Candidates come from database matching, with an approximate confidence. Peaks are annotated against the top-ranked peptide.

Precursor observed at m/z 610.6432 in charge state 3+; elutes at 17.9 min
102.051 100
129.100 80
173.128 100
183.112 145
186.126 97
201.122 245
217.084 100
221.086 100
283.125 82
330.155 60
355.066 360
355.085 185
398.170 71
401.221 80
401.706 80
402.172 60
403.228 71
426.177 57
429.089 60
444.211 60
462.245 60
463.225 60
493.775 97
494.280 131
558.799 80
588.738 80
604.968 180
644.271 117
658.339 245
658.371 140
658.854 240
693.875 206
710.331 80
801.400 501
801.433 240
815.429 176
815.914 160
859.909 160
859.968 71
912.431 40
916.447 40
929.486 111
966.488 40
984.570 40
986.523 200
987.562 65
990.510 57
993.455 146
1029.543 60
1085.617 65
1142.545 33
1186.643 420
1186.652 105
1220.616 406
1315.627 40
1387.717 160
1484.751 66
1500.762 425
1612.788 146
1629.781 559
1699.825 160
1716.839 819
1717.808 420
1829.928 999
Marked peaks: y4 462.245; y7 +PEL 801.400; y7++ 401.221; y8 +K 929.486; y9 +G 986.523; y9++ 493.775; y10 +V 1085.617; y11 +T 1186.643; y12++ +E 658.339; y13++ +A 693.875; y14 +N 1500.762; y15 +E 1629.781; y15++ 815.429; y16 +S 1716.839; b2 +LS 201.122; b3 +E 330.155; b4 +N 444.211; b6 +AE 644.271; b10 1029.543; y15-NH3 1612.788; y16-NH3 1699.825; b2-H2O 183.112; a2 173.128; prec-NH3+++ 604.968; prec 1829.928; int(GK) 186.126; int(SE) 217.084
Rank 1: LSENAETVGKPELESAR, almost certain, 99%
Modifications: none; Calculated monoisotopic mass: 1828.9167 Da; Error: -4.9 ppm; Explained intensity: 59%; Bonds covered: 11 of 16; Observed mass: 1828.908 Da

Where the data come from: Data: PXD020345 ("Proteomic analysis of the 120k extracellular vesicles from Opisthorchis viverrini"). The sample was taken from Opisthorchis viverrini. The study characterises the proteome of purified 120k extracellular vesicles secreted by adult Opisthorchis viverrini liver flukes. The vesicles were split by sequential extraction into surface peptides released by trypsin shaving, intravesicular cargo proteins and membrane proteins. Cargo and membrane proteins were each run on a gel and cut into five slices. The sample: material: 120k extracellular vesicles from adult worm excretory/secretory products; medium: RPMI 1640 with 1% glucose; extract: intravesicular cargo proteins (sonication release); fraction: gel slice 4. Proteolysis: trypsin. Instrument = TripleTOF 6600.